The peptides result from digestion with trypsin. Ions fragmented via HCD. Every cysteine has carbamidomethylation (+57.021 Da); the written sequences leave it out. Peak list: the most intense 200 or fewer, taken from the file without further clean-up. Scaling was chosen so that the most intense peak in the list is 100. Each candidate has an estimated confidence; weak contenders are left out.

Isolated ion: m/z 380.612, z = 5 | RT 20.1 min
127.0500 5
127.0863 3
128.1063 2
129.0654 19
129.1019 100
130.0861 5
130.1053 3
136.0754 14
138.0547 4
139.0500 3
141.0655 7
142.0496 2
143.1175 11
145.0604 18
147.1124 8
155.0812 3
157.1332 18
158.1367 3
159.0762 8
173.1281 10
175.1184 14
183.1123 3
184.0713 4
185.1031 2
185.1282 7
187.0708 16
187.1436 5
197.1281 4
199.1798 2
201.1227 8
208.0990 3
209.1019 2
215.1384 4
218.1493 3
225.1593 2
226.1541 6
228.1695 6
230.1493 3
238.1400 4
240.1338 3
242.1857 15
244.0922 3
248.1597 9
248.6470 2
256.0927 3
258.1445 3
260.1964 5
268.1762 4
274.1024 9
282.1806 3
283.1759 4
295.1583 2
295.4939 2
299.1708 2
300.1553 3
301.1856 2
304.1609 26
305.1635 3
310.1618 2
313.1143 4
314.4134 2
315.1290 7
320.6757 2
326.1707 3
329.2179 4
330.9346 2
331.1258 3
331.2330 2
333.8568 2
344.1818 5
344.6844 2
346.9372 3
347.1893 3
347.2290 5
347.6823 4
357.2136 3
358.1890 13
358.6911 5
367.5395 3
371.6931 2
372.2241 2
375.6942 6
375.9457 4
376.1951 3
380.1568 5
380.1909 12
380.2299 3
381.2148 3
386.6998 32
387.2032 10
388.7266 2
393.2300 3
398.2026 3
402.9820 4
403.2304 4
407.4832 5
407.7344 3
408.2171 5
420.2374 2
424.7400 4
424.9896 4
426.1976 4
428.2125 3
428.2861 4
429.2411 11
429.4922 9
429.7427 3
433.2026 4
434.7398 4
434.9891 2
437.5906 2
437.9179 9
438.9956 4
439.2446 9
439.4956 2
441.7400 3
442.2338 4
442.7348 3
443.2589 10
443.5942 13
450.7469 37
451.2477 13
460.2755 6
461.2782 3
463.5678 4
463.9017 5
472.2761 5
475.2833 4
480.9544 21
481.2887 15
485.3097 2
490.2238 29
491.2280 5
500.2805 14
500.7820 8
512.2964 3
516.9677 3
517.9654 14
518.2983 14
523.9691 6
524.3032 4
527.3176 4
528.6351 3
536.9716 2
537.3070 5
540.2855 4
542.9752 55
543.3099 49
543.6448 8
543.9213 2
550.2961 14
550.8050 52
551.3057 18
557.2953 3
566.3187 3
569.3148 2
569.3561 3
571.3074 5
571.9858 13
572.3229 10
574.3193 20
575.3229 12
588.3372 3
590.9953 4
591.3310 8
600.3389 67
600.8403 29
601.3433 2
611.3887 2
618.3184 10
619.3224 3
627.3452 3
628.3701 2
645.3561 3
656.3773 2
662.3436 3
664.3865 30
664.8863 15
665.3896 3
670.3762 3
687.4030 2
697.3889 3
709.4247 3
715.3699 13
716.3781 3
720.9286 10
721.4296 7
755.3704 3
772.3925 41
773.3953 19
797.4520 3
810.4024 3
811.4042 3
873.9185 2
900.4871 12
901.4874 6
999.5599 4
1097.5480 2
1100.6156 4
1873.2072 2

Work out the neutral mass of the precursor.
1898.024 Da. Working: subtract the proton mass 1.00728 from the m/z, then multiply by 5.

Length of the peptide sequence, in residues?
It has 19 residues.

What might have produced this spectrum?
GAGSGELKVTVKGPKGEER (prob. 99%)

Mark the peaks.
y1 175.1184
y2 304.1609
y3 433.2026
y4 490.2238
y5 618.3184
y6 715.3699
y6^2 358.1890
y7 772.3925
y7^2 386.6998
y9^3 333.8568
y10^2 550.8050
y10^3 367.5395
y11^2 600.3389
y12^2 664.3865
y12^3 443.2589
y13^2 720.9286
y13^3 480.9544
y14^3 523.9691
y15^3 542.9752
y16^3 571.9858
y17^3 590.9953
b2 129.0654
b11^2 500.2805
y3-H2O^2 208.0990
y7-NH3 755.3704
y11-H2O^2 591.3310
b10-H2O^2 441.7400
internal GS-H2O 127.0500
internal GP-CO 127.0863
internal GS 145.0604
internal GP 155.0812
internal GE-CO 159.0762
internal VT-CO 173.1281
internal VT-H2O 183.1123
internal GE 187.0708
internal VT 201.1227
internal PK 226.1541
internal KV 228.1695
internal LK 242.1857
internal SGE-H2O 256.0927
internal SGE 274.1024
internal KGP 283.1759
internal GEL 300.1553
internal KVT 329.2179
internal GSGE 331.1258
internal KVTV 428.2861
y2 13C 305.1635
y6^2 13C 358.6911
y7^2 13C 387.2032
y12^3 13C 443.5942
y13^3 13C 481.2887
y4 13C 491.2280
b11^2 13C 500.7820
y14^3 13C 524.3032
y15^3 13C 543.3099
y15^3 13C2 543.6448
y10^2 13C 551.3057
y16^3 13C 572.3229
y11^2 13C 600.8403
y11^2 13C2 601.3433
y5 13C 619.3224
y12^2 13C 664.8863
y12^2 13C2 665.3896
y6 13C 716.3781
y13^2 13C 721.4296
y7 13C 773.3953

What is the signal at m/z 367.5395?
The peak at m/z 367.5395 is y10^3: the last 10 residues (TVKGPKGEER), charge 3+.